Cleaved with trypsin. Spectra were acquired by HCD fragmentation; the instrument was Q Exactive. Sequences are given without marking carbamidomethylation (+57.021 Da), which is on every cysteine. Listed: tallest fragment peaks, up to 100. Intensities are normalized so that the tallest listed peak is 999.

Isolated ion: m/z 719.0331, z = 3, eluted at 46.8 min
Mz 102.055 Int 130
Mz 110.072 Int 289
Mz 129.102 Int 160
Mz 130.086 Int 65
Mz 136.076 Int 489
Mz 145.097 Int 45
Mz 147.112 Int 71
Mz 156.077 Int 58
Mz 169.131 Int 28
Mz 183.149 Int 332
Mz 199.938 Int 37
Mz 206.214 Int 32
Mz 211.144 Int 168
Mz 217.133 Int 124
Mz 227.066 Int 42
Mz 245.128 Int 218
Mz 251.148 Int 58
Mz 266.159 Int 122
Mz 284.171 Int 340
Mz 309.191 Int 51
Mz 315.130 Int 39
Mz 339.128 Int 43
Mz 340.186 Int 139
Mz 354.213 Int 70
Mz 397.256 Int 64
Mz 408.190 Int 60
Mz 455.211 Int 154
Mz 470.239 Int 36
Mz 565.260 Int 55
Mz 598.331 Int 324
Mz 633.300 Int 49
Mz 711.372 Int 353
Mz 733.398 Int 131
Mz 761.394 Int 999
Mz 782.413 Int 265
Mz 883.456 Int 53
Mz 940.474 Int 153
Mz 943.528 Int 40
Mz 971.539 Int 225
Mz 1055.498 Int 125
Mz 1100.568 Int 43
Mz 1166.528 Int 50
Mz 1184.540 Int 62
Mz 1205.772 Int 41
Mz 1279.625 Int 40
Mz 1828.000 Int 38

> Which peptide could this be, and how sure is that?
KGPAPFYPLEDGTAGEQLHK (confidence 99%)

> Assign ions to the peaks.
102.055 is Imm-E, 110.072 is Imm-H, 129.102 is y1-18, 130.086 is y1-17, 136.076 is Imm-Y, 147.112 is y1, 183.149 is internal-PL-28, 211.144 is internal-PL, 217.133 is b5-18^2+, 245.128 is internal-PF, 251.148 is internal-LH, 266.159 is y2-18, 284.171 is y2, 315.130 is internal-GEQ, 340.186 is internal-PLE, 354.213 is b4, 397.256 is y3, 408.190 is internal-PFY, 455.211 is internal-PLED, 598.331 is b6, 711.372 is y6, 733.398 is a7, 761.394 is b7, 782.413 is y7, 883.456 is y8, 940.474 is y9, 943.528 is a9, 971.539 is b9, 1055.498 is y10, 1100.568 is b10, 1166.528 is y11-18, 1184.540 is y11, 1279.625 is y12-18

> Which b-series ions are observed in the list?
b4, b6, b7, b9 and b10.